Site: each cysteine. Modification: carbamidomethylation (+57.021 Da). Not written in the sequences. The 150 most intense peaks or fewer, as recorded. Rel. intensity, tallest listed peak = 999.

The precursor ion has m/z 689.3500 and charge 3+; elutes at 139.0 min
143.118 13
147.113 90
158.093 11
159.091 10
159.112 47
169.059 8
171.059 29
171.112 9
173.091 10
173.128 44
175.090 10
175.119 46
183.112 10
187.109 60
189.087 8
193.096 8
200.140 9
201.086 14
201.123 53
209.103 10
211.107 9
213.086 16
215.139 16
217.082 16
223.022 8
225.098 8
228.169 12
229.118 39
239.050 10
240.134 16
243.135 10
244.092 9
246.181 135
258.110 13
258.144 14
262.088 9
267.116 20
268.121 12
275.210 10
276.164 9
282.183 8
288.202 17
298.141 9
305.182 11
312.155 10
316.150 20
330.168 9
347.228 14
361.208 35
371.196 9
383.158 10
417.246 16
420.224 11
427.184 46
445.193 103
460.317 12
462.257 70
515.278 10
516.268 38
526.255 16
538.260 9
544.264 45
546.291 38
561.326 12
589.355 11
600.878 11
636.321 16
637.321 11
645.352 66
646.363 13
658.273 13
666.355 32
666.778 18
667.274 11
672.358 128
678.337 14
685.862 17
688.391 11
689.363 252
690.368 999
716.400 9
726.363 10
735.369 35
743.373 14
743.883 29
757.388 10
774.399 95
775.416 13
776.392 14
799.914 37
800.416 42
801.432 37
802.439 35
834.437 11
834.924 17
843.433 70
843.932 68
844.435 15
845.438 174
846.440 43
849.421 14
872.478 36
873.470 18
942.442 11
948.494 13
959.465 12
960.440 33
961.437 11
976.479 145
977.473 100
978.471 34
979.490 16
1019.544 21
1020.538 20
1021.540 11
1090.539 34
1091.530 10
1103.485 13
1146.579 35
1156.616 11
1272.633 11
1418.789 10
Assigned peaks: [(175.119, "y1 +R"), (288.202, "y2 +L"), (417.246, "y3 +E"), (546.291, "y4 +E"), (645.352, "y5 +V"), (774.399, "y6 +E"), (845.438, "y7 +A"), (976.479, "y8 +M"), (1146.579, "y10 +GI"), (776.392, "y14++"), (201.123, "b2 +IS"), (515.278, "b5 +KGE"), (258.144, "b5++"), (678.337, "b6 +Y"), (735.369, "b7 +G"), (849.421, "b8 +N"), (1090.539, "b11 +AGI"), (158.093, "y1-NH3"), (183.112, "b2-H2O"), (959.465, "b10-H2O"), (960.440, "b10-NH3"), (173.128, "a2"), (846.440, "y7 M+1"), (961.437, "b10-NH3 M+1")]
ID: ISKGEYGNAGIMAEVEELR (prob. 90%)
Modified residues: none | Chemical formula: C88H144N24O31S | Cleavages seen: 14 of 18 | Protein's organism: Homo sapiens | Measured neutral mass: 2065.028 Da

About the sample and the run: Material from Homo sapiens was analysed. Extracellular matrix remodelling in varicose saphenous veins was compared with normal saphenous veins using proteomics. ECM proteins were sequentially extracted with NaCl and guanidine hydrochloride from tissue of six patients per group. Sequential extraction of vein tissue: 0.5 M NaCl, 0.08% SDS, 4 M guanidine hydrochloride; in-solution tryptic digest; nanoLC-MS/MS on Q Exactive Plus, data-dependent acquisition. Recorded for this sample: material: saphenous vein tissue; clinical group: normal saphenous vein; extract: 4 M guanidine hydrochloride extract. The peptides result from digestion with trypsin. Fragmentation | HCD.